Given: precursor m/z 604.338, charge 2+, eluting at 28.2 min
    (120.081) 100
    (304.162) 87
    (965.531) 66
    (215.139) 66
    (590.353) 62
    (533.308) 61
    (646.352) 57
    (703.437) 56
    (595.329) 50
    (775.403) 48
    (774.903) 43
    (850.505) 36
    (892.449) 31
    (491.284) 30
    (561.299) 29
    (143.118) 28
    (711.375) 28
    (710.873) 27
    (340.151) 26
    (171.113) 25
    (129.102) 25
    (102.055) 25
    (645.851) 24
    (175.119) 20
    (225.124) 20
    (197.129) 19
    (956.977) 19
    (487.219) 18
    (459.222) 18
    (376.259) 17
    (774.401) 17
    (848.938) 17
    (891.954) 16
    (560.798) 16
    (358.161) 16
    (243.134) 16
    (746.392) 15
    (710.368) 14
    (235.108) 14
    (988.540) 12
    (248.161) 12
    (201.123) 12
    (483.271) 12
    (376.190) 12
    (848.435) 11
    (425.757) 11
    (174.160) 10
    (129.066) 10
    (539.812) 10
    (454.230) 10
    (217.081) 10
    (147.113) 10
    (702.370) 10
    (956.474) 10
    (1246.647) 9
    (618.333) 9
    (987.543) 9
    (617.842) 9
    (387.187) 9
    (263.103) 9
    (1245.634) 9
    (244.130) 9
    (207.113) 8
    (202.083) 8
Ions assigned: {"102.06": "a1", "120.08": "F immonium", "129.10": "y1-H2O", "147.11": "y1", "215.14": "a2", "225.12": "b2-H2O", "235.11": "int(DF-CO)", "243.13": "b2", "244.13": "int(DK)", "248.16": "y2", "263.10": "int(DF)", "340.15": "b3-H2O", "358.16": "b3", "376.19": "int(LDF)", "376.26": "y3", "425.76": "y7^2", "483.27": "y8^2", "487.22": "b4-H2O", "491.28": "y4", "539.81": "y9^2", "590.35": "y5", "595.33": "prec-H2O^2", "703.44": "y6", "850.51": "y7", "965.53": "y8"}
Rank 1: ELDFLVDKTK
Certainty: 0.90
Other possibilities: none close
Modified residues: none
Chemical formula: C55H90N12O18
Share of listed intensity explained: 47%
Bond coverage: 9 of 9
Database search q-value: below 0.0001
Protein: Galactokinase (Celly_2359, F0RGX3)
Protein positions: 311-320
Protein's organism: Cellulophaga lytica
Precursor neutral mass: 1206.661 Da

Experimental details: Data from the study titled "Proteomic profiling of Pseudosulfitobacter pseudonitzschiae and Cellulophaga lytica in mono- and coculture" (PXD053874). The study covers Cellulophaga lytica and Pseudosulfitobacter pseudonitzschiae. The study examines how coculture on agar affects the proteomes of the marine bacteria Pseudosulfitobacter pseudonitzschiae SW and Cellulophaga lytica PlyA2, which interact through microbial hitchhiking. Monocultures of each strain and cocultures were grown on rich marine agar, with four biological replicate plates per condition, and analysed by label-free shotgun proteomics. Experimental condition: material: cells from agar colonies; medium: RMAR agar (1.2% agar). Digested with trypsin. Instrument: Orbitrap Exploris 480, HCD.